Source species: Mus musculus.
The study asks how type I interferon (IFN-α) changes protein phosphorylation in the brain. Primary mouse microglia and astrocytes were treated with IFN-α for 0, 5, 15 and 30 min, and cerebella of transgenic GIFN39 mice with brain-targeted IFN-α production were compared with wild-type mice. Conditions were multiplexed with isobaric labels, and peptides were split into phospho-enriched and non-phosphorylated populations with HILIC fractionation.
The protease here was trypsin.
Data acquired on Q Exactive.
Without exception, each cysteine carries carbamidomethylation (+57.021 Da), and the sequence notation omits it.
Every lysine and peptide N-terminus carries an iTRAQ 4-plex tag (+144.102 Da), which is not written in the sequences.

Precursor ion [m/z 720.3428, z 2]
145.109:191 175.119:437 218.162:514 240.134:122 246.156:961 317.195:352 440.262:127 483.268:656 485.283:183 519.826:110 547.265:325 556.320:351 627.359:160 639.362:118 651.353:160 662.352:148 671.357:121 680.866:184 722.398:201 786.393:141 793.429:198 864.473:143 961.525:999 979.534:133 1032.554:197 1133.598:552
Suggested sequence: TAPAAAVS[Phospho]PM[Oxidation]QR
Chance of being right: 0.99
Molecular formula: C54[13C]3H99N17[15N]O21PS; Precursor mass error: -3.5 ppm; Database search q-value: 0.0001; From protein: Cytospin-B (Specc1, Q5SXY1); Location: 856-867; Species: Mus musculus; Precursor neutral mass: 1438.671 Da; Residues whose order the peaks leave open: P3-A4, V7-S8, P9-Q11
Peak assignments: {"175.119": "y1+", "547.265": "y4+", "246.156": "b1+", "317.195": "b2+", "485.283": "b4+", "556.320": "b5+", "627.359": "b6+", "483.268": "y4-CH4SO+", "786.393": "y7-H3PO4+", "218.162": "a1+", "671.357": "precursor-H3PO4++", "240.134": "internal APA", "145.109": "tag ion"}